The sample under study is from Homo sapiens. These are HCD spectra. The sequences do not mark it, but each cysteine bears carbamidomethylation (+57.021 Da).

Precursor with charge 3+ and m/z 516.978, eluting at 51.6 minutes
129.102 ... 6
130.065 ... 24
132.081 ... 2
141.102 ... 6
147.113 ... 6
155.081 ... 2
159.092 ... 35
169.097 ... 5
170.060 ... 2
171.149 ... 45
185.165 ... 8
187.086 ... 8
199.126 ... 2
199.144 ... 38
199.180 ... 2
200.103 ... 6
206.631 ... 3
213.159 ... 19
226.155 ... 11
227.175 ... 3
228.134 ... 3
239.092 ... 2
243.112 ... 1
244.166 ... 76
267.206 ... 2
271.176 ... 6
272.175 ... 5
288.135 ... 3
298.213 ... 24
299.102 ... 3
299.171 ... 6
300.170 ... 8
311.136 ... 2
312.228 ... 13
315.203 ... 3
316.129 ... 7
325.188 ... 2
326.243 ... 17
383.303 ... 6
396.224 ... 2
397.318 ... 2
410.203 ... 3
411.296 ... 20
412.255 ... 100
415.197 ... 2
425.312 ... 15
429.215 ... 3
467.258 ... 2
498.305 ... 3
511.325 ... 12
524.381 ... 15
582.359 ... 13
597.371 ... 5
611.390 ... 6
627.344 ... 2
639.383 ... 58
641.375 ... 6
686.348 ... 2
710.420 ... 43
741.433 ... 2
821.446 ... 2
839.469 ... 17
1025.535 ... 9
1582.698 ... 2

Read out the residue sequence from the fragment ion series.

The neutral mass of the precursor (m/z 516.978, 3+) is 1547.912 Da.

y ions read from the C-terminal end; the starting point is water plus a proton (19.018):
y1 147.113: +128.095 = K
y2 244.166: +97.053 = P
y3 315.203: +71.037 = A
y4 412.255: +97.052 = P
y5 511.325: +99.070 = V
y6 582.359: +71.034 = A
y7 639.383: +57.024 = G
y8 710.420: +71.037 = A
y9 839.469: +129.049 = E
y10 1025.535: +186.066 = W
From the final y ion to the full peptide (MH+): 523.38 = residues not identified by this step

The b series is read from the N-terminus and starts from a proton (1.007):
b2 199.144: +198.137 = a gap consistent with V + V
b3 298.213: +99.069 = V
b4 411.296: +113.083 = L/I
b5 524.381: +113.085 = L/I

These steps get as far as [198.137 Da]VLLWEAGAVPAPK, leaving the gaps open. L is written for L/I.

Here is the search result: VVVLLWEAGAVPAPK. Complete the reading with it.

198.137 Da is VV, whose residues add up to 198.137.
Total: 1547.908 Da calculated, 1547.912 Da from the precursor.

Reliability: 99%
Ion assignments: 129.102 (y1-H2O) | 141.102 (internal PA-CO) | 147.113 (y1) | 159.092 (imm. W) | 169.097 (internal PA) | 171.149 (a2) | 185.165 (internal VL-CO) | 199.144 (b2) | 199.180 (internal LL-CO) | 200.103 (internal AGA) | 206.631 (y4^2) | 213.159 (internal VL) | 226.155 (y2-H2O) | 227.175 (internal LL) | 228.134 (internal GAV) | 244.166 (y2) | 272.175 (internal LW-CO) | 288.135 (internal WE-CO) | 298.213 (b3) | 299.171 (internal AGAV) | 300.170 (internal LW) | 312.228 (internal VVL) | 315.203 (y3) | 316.129 (internal WE) | 325.188 (internal GAVP) | 326.243 (internal VLL) | 383.303 (a4) | 411.296 (b4) | 412.255 (y4) | 425.312 (internal VVLL) | 429.215 (internal LWE) | 511.325 (y5) | 524.381 (b5) | 582.359 (y6) | 639.383 (y7) | 710.420 (y8) | 821.446 (y9-H2O) | 839.469 (y9) | 1025.535 (y10)